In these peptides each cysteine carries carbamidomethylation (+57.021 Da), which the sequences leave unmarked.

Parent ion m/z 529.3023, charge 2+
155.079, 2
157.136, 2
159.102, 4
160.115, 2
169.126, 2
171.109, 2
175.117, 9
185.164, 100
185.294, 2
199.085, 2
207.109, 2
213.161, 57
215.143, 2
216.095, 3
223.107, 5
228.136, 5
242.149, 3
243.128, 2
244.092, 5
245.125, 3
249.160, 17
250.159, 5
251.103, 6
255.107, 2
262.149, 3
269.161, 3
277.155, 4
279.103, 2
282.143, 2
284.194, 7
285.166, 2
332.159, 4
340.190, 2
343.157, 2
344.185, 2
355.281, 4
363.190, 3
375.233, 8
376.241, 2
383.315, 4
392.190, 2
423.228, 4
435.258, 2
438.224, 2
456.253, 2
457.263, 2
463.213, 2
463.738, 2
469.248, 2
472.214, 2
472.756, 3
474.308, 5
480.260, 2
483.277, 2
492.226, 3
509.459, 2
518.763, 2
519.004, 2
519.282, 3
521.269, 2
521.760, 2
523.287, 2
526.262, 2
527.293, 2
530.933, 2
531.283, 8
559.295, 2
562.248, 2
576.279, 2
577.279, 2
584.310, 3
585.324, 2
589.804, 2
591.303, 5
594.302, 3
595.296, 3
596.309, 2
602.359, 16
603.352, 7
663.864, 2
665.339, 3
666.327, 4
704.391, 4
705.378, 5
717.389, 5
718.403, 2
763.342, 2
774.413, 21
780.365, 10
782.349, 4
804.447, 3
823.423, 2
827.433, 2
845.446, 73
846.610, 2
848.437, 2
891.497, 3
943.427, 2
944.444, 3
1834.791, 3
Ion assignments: y1 at 175.117, y2 at 262.149, y3 at 375.233, y4 at 474.308, y6 at 602.359, y7 at 717.389, y8 at 774.413, y9 at 845.446, y9^2 at 423.228, y10^2 at 472.756, b2 at 213.161, b3 at 284.194, b5 at 456.253, b7 at 584.310, y2-NH3 at 245.125, y6-NH3 at 585.324, y9-H2O at 827.433, a2 at 185.164, VAG internal at 228.136, AGD internal at 244.092
Possible identities: {"LVAGDGAVLSR": "almost certain, 99%"}
Mods: none; Calculated monoisotopic mass: 1056.5928 Da; Backbone bonds with an ion: 9 of 10; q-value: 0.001; From protein: Outer membrane autotransporter barrel domain protein (Amuc_1114, B2UR55); Organism: Akkermansia muciniphila; Neutral mass: 1056.590 Da

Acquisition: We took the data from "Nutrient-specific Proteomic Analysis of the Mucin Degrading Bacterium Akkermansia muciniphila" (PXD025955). Source organism: Akkermansia muciniphila ATCC BAA-835. Conditions of this sample: strain: ATCC BAA-835; material: whole cells. The protein sample was treated with trypsin for digestion.